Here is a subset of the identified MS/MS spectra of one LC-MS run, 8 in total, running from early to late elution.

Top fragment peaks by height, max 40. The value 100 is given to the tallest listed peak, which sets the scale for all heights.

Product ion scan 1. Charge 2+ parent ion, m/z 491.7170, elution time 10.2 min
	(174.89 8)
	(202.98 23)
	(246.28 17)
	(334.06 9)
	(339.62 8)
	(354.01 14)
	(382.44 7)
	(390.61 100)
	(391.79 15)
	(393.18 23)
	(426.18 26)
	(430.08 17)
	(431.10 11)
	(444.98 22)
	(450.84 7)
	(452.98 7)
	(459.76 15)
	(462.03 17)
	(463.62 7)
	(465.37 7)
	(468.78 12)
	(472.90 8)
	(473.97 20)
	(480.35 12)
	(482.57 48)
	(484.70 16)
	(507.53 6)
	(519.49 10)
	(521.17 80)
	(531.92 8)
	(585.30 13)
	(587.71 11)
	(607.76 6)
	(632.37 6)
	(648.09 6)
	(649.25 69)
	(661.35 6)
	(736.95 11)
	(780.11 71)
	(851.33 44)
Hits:
#1 MAMQQM[Oxidation]AR: 99%
Bonds covered: 6 of 7
Source protein: Signal recognition particle protein (ffh, A0A2T5IAF9)
Order not shown by the fragments: A7-R8
Identified fragments:
202.98 → b2+
246.28 → y2+
334.06 → b3+
390.61 → y6++
393.18 → y3+
426.18 → y7++
444.98 → b4-NH3+
462.03 → b4+
482.57 → prec-H2O++
521.17 → y4+
632.37 → y5-NH3+
649.25 → y5+
780.11 → y6+
851.33 → y7+

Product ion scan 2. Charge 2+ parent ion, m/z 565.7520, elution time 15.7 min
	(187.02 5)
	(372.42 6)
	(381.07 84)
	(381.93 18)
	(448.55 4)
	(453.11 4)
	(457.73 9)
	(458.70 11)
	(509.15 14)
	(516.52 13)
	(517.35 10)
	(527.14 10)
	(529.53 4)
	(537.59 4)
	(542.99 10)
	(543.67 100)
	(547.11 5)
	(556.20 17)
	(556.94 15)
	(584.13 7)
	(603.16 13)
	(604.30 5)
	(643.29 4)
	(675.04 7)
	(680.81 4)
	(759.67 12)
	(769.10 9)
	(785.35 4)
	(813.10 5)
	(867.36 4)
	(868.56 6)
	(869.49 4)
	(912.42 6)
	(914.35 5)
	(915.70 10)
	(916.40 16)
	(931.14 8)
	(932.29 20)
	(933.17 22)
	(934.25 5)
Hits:
#1 ITM[Oxidation]NAMYDR: 90%
Bonds covered: 5 of 8
Source protein: 6-phospho-beta-glucosidase (C8U37_104112, A0A2T5INR2)
Order not shown by the fragments: N4-A5, Y7-R9
Identified fragments:
187.02 → a2+
453.11 → y3+
458.70 → y7++
509.15 → y8++
547.11 → b5+
556.94 → prec-H2O++
584.13 → y4+
769.10 → y6+
916.40 → y7+

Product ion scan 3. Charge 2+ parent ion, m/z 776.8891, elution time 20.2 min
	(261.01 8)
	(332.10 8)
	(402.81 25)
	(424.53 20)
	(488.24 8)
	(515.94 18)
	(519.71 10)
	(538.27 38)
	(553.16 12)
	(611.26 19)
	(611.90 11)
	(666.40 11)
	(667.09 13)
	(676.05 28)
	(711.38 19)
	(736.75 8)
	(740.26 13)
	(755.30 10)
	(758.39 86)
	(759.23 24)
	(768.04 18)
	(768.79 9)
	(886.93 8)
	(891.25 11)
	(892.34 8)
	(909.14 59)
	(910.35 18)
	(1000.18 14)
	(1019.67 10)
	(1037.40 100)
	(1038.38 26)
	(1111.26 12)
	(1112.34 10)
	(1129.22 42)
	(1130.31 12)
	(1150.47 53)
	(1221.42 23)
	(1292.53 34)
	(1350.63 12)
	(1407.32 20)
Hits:
#1 MAEAIKENIEYNK: 99%
Bonds covered: 9 of 12
Source protein: UDP-galactopyranose mutase (C8U37_10244, A0A2T5IQ39)
Order not shown by the fragments: E7-I9, N12-K13
Identified fragments:
261.01 → y2+
332.10 → b3+
402.81 → b4+
488.24 → a5+
515.94 → b5+
553.16 → y4+
611.26 → y10++
676.05 → y11++
711.38 → y12++
755.30 → b7-H2O+
891.25 → y7-H2O+
909.14 → y7+
1000.18 → b9+
1037.40 → y8+
1038.38 → y8+ iso1
1111.26 → b10-H2O+
1129.22 → b10+
1130.31 → b10+ iso1
1150.47 → y9+
1221.42 → y10+
1292.53 → b11+
1350.63 → y11+

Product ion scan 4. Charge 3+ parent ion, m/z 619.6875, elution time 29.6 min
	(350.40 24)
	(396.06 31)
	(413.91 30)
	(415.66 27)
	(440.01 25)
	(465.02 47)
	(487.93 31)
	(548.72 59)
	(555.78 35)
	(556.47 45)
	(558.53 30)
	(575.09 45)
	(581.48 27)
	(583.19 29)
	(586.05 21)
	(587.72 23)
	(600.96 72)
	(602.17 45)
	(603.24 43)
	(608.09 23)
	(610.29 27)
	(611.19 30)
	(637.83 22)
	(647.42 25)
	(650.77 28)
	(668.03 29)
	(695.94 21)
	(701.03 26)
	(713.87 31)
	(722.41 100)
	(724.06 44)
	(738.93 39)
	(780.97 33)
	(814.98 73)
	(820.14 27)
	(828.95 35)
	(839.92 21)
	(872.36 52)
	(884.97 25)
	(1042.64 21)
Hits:
#1 LSGGVGVIKVGAATETELR: 90%
Bonds covered: 6 of 18
Source protein: Chaperonin GroEL (groEL, A0A2T5I8C0)
Order not shown by the fragments: G3-V5, G6-I8, K9-A13, E15-R19
Identified fragments:
555.78 → b13++
587.72 → y11++
647.42 → y5+
722.41 → y14++
820.14 → y17-H2O++
828.95 → y17++
872.36 → y18++

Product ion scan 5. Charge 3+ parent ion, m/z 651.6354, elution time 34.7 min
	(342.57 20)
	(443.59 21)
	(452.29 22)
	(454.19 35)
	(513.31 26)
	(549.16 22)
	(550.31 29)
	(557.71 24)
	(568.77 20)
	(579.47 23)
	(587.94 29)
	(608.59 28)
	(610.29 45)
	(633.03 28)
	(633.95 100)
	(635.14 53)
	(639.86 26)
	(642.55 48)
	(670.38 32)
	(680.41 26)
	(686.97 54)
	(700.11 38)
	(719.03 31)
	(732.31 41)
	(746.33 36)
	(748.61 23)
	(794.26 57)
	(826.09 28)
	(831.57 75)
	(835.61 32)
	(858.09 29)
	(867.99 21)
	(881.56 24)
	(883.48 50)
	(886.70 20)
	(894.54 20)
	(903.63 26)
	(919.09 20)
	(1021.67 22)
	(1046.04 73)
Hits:
#1 VASEENDWDLNYGEIAK: 90%
Bonds covered: 4 of 16
Source protein: 6-phosphogluconate dehydrogenase, decarboxylating (C8U37_10721, A0A2T5ILF1)
Order not shown by the fragments: V1-D9, Y12-A16
Identified fragments:
454.19 → y8++
680.41 → y6+
719.03 → b12++ or y12++
794.26 → y7+
903.63 → b16++

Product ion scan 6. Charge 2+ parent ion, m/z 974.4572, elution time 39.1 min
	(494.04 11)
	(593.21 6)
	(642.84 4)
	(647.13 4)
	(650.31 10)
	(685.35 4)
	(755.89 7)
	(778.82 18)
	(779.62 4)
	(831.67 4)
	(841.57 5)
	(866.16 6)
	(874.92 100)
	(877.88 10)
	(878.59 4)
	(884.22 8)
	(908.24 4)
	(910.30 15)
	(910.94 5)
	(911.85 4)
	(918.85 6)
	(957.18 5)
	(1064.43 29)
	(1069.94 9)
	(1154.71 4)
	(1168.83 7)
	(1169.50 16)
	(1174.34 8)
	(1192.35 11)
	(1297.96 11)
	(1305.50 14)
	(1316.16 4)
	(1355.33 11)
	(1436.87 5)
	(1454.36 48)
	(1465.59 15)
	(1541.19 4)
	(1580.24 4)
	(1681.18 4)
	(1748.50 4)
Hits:
#1 AGAPADC[Carbamidomethyl]IQWVEGVSMEK: 99%
Bonds covered: 10 of 17
Source protein: Aldehyde-alcohol dehydrogenase (C8U37_1337, A0A2T5I843)
Order not shown by the fragments: A1-G2, P4-D6, W10-V11, S15-K18
Identified fragments:
494.04 → y4+
593.21 → y5+
650.31 → y6+
866.16 → b9-H2O+
874.92 → y15++
884.22 → b9+
910.30 → y16++
1064.43 → y9+
1169.50 → b11+
1174.34 → y10-H2O+
1192.35 → y10+
1305.50 → y11+
1355.33 → b13+
1454.36 → b14+
1465.59 → y12+
1748.50 → y15+

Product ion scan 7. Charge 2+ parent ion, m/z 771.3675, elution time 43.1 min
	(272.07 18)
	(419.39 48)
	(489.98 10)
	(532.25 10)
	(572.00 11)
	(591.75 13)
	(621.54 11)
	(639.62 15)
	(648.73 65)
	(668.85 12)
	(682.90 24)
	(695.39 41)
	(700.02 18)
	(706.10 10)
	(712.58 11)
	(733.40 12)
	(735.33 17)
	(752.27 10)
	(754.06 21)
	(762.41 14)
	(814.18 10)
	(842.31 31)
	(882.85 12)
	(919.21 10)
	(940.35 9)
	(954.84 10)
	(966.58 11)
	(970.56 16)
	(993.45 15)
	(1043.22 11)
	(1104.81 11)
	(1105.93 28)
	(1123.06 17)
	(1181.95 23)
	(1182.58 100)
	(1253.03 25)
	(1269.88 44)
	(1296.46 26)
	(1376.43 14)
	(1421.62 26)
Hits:
#1 MNNPDGAFYLFPR: 99%
Bonds covered: 9 of 12
Source protein: Aminotransferase (C8U37_1308, A0A2T5I8U2)
Order not shown by the fragments: P4-D5, G6-A7, P12-R13
Identified fragments:
272.07 → y2+
419.39 → y3+
532.25 → y4+
572.00 → b5+
591.75 → y10++
648.73 → y11++
695.39 → y5+
700.02 → b7+
706.10 → y12++
762.41 → prec-H2O++
842.31 → y6+
970.56 → y8+
1182.58 → y10+
1296.46 → y11+

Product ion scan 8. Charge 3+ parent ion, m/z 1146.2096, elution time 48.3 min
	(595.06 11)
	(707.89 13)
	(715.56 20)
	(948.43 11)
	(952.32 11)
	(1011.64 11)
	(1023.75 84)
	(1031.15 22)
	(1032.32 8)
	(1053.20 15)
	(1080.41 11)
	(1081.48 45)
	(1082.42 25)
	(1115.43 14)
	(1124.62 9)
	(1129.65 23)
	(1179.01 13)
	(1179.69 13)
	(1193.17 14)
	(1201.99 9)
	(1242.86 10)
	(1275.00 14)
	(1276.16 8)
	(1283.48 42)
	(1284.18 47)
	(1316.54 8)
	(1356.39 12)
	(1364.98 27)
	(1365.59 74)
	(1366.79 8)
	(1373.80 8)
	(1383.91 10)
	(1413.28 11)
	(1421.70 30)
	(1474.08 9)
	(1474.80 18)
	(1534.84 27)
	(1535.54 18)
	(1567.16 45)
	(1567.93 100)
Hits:
#1 [Gln->pyro-Glu]-QGISPELYYQITGTTEKDLHVQMESDADER: 90%
Bonds covered: 13 of 29
Source protein: Trigger factor (tig, A0A2T5ILQ5)
Order not shown by the fragments: Q1-S4, P5-E6, Q10-I11, G13-L19, M23-D26, A27-D28, E29-R30
Identified fragments:
595.06 → b6+
952.32 → y8+ or y16++
1023.75 → y26+++
1031.15 → y18++
1080.41 → y9+
1081.48 → y19++
1129.65 → b20++
1179.01 → b21++
1201.99 → y21++
1242.86 → b22++
1283.48 → y22++
1316.54 → y11+
1365.59 → y23++
1421.70 → y24++
1474.08 → b26++
1534.84 → y26++ or b14+
1567.16 → b28++

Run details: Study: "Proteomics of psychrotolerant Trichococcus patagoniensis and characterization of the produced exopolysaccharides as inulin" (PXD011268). The sample derives from Trichococcus patagoniensis. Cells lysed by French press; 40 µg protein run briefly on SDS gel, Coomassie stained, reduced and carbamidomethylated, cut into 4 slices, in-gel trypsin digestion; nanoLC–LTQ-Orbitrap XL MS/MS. Recorded for this sample: strain: DSM 18806T; material: cells; treatment: growth at 30 °C; extract: French press lysate, in-gel tryptic digest; fraction: gel slice b. Proteins were digested with trypsin. Fragmentation | CID. MS2 resolution: low (0.5 m/z tolerance).